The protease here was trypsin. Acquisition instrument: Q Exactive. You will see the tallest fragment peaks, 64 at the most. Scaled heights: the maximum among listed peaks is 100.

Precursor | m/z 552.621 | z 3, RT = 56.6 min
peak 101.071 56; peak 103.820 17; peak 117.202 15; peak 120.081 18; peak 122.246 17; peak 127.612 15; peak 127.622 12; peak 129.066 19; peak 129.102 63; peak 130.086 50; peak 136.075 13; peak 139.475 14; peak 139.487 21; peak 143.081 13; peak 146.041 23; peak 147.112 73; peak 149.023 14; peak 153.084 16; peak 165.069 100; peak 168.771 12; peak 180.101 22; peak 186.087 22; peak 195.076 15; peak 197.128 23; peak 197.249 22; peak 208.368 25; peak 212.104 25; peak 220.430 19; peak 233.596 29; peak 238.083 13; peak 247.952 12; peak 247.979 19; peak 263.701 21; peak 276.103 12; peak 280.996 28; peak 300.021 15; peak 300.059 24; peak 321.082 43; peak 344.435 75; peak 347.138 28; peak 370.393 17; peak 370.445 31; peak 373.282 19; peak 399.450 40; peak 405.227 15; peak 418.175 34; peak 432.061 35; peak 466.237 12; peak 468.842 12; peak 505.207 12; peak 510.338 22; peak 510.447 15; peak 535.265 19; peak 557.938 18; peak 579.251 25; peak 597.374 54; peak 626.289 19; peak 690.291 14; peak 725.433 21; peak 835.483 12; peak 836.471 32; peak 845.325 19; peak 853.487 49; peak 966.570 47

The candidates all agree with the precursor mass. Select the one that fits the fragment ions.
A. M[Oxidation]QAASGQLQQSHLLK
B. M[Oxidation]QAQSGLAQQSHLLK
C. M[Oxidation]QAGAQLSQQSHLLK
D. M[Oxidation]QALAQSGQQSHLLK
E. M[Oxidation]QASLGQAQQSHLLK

A

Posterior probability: 99%
Peaks accounted for: 147.11 (y1), 373.28 (y3), 510.34 (y4), 597.37 (y5), 725.43 (y6), 853.49 (y7), 966.57 (y8), 276.10 (b2), 347.14 (b3), 418.18 (b4), 505.21 (b5), 690.29 (b7), 129.10 (y1-H2O), 130.09 (y1-NH3), 835.48 (y7-H2O), 836.47 (y7-NH3), 212.10 (b2-CH4SO), 626.29 (b7-CH4SO), 466.24 (int(QSHL)), 101.07 (imm(Q))